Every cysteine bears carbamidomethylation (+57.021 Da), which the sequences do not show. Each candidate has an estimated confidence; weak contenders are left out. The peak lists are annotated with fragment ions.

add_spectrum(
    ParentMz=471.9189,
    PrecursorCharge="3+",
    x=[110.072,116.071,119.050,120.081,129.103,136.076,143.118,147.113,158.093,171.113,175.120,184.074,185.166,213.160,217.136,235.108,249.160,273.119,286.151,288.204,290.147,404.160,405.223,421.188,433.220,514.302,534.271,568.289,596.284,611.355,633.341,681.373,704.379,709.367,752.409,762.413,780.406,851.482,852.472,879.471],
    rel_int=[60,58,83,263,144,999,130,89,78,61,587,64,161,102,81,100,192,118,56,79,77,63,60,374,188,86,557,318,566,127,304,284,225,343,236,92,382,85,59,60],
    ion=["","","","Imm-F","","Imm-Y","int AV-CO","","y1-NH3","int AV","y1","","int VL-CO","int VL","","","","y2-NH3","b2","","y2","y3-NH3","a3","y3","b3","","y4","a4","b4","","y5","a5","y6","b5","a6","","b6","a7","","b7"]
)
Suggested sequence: REFYLAVLMDR as its M+1 isotope
Est. probability: 90%
Molecular formula: C64H101N17O17S
Intensity explained: 84%
Precursor neutral mass: 1412.735 Da (M+1 peak)
Residues whose order the peaks leave open: R1-E2

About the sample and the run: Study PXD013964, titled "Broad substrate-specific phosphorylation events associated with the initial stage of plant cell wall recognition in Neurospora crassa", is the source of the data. The sample is from Neurospora crassa. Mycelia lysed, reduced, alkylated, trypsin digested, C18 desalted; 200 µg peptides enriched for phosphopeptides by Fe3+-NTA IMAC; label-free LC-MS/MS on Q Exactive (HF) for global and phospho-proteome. Experimental condition: strain: FGSC 2489; genotype: wild type; medium: Vogel's salts, pre-grown on 2% sucrose; treatment: cellobiose; dose: 0.5%; time: 2 minute. Proteins were digested with trypsin.